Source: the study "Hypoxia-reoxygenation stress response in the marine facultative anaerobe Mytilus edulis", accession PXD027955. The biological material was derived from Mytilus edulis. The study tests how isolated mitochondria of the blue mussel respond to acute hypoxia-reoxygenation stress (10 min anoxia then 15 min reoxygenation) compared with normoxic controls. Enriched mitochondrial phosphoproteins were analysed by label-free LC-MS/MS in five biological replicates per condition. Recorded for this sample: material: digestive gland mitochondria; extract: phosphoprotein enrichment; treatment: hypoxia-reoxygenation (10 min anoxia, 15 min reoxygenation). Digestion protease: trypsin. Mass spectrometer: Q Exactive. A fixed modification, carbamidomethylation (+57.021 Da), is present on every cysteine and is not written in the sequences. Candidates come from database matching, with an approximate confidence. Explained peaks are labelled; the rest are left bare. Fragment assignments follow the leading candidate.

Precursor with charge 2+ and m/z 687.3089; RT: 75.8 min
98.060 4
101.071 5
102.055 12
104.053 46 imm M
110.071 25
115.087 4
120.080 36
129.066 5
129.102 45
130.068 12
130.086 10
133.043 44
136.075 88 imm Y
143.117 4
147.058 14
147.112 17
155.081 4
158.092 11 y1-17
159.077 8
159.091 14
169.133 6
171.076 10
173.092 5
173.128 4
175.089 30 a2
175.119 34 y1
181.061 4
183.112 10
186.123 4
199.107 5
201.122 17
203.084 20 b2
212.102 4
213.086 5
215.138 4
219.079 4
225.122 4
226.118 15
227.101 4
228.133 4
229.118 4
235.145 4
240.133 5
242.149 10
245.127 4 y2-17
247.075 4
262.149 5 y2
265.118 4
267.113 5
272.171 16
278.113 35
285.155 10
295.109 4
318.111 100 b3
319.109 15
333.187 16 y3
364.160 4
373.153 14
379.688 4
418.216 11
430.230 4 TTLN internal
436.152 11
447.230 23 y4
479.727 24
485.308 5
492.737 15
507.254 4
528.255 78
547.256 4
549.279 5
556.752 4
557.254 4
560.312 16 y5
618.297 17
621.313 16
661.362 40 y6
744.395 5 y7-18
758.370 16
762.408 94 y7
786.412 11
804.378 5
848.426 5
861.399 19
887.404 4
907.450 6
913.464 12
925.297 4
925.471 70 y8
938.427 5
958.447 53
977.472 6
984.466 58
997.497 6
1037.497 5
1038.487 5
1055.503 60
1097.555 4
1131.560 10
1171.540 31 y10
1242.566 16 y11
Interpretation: MADMYTTLNASR
Certainty: 90%
Monoisotopic mass: 1372.6115 Da; Bond coverage: 11 of 11; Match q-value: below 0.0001